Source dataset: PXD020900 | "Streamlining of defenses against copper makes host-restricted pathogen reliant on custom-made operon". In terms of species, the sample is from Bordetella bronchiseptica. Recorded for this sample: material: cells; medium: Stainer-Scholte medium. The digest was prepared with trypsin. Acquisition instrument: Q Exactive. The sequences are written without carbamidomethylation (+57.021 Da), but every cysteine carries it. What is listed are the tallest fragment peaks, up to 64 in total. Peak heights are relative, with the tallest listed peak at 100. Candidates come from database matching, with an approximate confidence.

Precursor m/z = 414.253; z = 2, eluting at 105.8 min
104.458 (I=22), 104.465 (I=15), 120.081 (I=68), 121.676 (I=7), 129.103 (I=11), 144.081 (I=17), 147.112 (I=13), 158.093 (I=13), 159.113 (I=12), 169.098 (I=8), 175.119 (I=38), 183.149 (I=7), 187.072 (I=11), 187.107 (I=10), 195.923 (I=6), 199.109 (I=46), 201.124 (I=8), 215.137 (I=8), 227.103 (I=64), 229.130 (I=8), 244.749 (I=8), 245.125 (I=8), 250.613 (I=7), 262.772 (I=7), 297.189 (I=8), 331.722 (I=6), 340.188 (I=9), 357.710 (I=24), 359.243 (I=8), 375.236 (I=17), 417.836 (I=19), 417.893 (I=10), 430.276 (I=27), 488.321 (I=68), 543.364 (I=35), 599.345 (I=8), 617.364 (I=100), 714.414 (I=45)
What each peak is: y1 +R 175.119, y3 +IS 375.236, y4 +L 488.321, y5 +E 617.364, y6 +P 714.414, y6++ 357.710, b3 +IPE 340.188, y1-NH3 158.093, y2-NH3 245.125, y5-H2O 599.345, a2 183.149, internal PE-CO 199.109, internal IS 201.124, internal PE 227.103
Putative peptide: IPELISR [secure]
PTMs: none
Bond coverage: 5 of 6
Order taken from the database: I5-S6